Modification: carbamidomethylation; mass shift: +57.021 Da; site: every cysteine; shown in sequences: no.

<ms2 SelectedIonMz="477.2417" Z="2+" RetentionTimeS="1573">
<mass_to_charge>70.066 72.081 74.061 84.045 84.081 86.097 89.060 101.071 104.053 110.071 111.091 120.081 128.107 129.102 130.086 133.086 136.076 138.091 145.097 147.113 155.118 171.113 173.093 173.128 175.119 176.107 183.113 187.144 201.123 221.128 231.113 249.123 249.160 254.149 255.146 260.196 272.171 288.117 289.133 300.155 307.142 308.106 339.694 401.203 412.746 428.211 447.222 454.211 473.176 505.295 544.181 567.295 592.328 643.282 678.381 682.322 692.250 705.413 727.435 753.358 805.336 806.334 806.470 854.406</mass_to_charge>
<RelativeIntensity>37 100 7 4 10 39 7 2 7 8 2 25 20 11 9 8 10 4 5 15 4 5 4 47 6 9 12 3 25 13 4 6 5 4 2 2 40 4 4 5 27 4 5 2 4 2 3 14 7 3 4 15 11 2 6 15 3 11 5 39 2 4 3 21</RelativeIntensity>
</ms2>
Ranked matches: {"VTADLFCK": "very strong, 99%"}
PTMs: only the fixed ones
Chemical formula: C42H68N10O13S
Theoretical neutral mass: 952.4688 Da
Precursor mass error: +0.0 ppm
Matched intensity: 62%
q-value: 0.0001
Species: Nezara viridula
Residues whose order the peaks leave open: none
Matched peaks: 72.081 -> imm. V | 173.128 -> a2 | 86.097 -> imm. L/I | 753.358 -> y6 | 307.142 -> y2 | 201.123 -> b2 | 120.081 -> imm. F | 854.406 -> y7 | 682.322 -> y5 | 567.295 -> y4 | 147.113 -> y1 | 454.211 -> y3 | 183.113 -> b2-H2O | 129.102 -> y1-H2O | 84.081 -> imm. K-NH3 | 130.086 -> y1-NH3 | 74.061 -> imm. T | 145.097 -> int TA-CO | 300.155 -> int ADL | 288.117 -> int TAD | 254.149 -> b3-H2O | 289.133 -> y2-H2O | 173.093 -> int TA | 308.106 -> int FC | 447.222 -> int ADLF | 401.203 -> int TADL

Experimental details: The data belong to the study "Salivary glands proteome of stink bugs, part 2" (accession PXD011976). Material from Nezara viridula was analysed. Experimental condition: material: salivary glands; sex and stage: mature female; extract: soluble protein extract, trypsin digest. Digest: trypsin. Mass spectrometer: Q Exactive Plus.